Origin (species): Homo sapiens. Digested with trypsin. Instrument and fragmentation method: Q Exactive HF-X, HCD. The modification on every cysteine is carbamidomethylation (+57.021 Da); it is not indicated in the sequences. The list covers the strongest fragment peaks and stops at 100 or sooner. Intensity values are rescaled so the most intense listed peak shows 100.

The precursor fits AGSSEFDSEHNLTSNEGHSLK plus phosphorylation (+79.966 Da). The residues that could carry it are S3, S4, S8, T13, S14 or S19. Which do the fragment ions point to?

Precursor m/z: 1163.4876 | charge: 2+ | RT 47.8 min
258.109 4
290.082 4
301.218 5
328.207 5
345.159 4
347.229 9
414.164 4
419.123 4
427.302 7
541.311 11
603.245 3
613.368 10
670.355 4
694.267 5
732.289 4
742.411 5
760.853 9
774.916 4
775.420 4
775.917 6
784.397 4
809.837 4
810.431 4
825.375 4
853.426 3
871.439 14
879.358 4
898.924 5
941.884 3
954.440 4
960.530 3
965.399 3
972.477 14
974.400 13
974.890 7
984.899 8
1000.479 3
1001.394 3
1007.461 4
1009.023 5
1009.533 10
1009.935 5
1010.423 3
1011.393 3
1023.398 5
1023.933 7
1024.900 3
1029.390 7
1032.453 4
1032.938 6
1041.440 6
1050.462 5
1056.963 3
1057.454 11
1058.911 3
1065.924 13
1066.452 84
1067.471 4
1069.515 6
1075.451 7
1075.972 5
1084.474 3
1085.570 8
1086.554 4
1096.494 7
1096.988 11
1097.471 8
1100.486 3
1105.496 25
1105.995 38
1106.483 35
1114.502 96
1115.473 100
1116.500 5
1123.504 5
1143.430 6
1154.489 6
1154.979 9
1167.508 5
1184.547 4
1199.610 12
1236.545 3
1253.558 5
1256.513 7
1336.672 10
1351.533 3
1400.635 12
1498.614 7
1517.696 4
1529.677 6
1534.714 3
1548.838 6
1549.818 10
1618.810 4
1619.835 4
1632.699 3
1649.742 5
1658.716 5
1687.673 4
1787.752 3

S8 is the site: AGSSEFDS(ph)EHNLTSNEGHSLK. Putting the modification on S8 matches b7 at 694.267 and y14 at 1632.699; putting it on S4 does not. Compatible with b7 at 694.267 and y14 at 1632.699: S8. Not compatible: S3. y9 at 972.477, y11 at 1199.610 and y12 at 1336.672: consistent with S8, not with T13.

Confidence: 99%
Identified fragments: 347.229 is y3, 414.164 is b5-H2O, 541.311 is y5, 670.355 is y6, 694.267 is b7, 784.397 is y7, 825.375 is y15-H3PO4++, 853.426 is y8-H2O, 871.439 is y8, 898.924 is y16-H3PO4++, 972.477 is y9, 984.899 is b19-H3PO4++, 1024.900 is b19-H2O++, 1029.390 is b10-H3PO4, 1041.440 is b20-H3PO4++, 1050.462 is y19-H3PO4++, 1085.570 is y10, 1114.502 is parent-H3PO4++, 1143.430 is b11-H3PO4, 1154.489 is parent-H2O++, 1154.979 is parent-NH3++, 1199.610 is y11, 1256.513 is b12-H3PO4, 1336.672 is y12, 1534.714 is y14-H3PO4, 1632.699 is y14, 1649.742 is y15-H3PO4, 1687.673 is b16-H3PO4